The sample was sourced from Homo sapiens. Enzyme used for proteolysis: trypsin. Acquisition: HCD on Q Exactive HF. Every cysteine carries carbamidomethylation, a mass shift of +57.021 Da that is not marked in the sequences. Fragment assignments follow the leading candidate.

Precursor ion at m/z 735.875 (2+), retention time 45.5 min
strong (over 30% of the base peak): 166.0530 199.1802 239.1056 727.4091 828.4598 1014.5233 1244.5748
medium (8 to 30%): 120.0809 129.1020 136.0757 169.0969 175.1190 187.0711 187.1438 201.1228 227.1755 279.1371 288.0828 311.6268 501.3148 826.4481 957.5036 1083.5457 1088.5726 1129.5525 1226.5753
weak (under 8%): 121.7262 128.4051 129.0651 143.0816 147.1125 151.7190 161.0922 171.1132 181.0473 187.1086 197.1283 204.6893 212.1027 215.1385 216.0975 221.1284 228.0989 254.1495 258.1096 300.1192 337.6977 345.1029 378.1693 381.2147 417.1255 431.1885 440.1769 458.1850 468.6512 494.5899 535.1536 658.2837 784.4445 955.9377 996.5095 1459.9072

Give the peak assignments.
internal AA at 143.0816, y1 at 175.1190, internal GE at 187.0711, a2 at 199.1802, b2 at 227.1755, internal DDG at 288.0828, internal DDGE at 417.1255, y5 at 501.3148, y7 at 727.4091, y8 at 828.4598, y9 at 957.5036, y10-H2O at 996.5095, y10 at 1014.5233, y11 at 1129.5525, y12-H2O at 1226.5753, y12 at 1244.5748

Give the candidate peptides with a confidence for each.
LIDDGETPEAAALR
Probability correct: 99%

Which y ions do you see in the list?
y1, y5, y7, y8, y9, y10, y11 and y12.

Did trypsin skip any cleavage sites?
None.

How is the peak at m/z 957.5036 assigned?
Peak m/z 957.5036 -> y9: the last 9 residues (ETPEAAALR), charge 1+.